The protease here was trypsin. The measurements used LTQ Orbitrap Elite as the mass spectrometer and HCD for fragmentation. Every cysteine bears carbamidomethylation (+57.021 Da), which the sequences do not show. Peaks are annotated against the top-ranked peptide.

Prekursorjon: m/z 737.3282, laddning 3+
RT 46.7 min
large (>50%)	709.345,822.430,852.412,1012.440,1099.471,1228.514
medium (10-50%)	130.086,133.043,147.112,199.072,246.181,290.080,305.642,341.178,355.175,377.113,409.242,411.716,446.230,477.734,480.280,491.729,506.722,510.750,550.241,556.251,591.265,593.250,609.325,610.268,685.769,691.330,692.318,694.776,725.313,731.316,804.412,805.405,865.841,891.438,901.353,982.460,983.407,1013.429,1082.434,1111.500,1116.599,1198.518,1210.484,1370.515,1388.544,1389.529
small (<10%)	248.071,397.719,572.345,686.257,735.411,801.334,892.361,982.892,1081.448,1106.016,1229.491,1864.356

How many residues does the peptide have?
It has 18 residues.

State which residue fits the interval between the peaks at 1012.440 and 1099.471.
Observed 87.031, residue mass 87.032, matched to serine (S).

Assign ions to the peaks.
y1+ = 147.112; y2+ = 246.181; y3+ = 409.242; y4+ = 480.280; y5+ = 609.325; y7+ = 852.412; y8+ = 1012.440; y8++ = 506.722; y9+ = 1099.471; y9++ = 550.241; y10+ = 1228.514; y11+ = 1388.544; y11++ = 694.776; b5+ = 610.268; b5++ = 305.642; b6+ = 709.345; b6++ = 355.175; b7+ = 822.430; b7++ = 411.716; b8+ = 982.460; b8++ = 491.729; b9+ = 1111.500; b9++ = 556.251; b10+ = 1198.518; b13++ = 801.334; b14++ = 865.841; b15++ = 901.353; b16++ = 982.892; y1-NH3+ = 130.086; y9-H2O+ = 1081.448; y9-NH3+ = 1082.434; y10-H2O+ = 1210.484; y11-H2O+ = 1370.515; y11-H2O++ = 685.769; y11-NH3++ = 686.257; b5-NH3+ = 593.250; b6-H2O+ = 691.330; b6-NH3+ = 692.318; b7-H2O+ = 804.412; b7-NH3+ = 805.405; b10-NH3++ = 591.265; b15-H2O++ = 892.361; p-H2O+++ = 731.316; int. SC = 248.071; int. CE = 290.080; int. CES = 377.113; imm(C(cam)) = 133.043

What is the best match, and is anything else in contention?
QAHLCVLCESCDQEAYVK (very strong, 99%)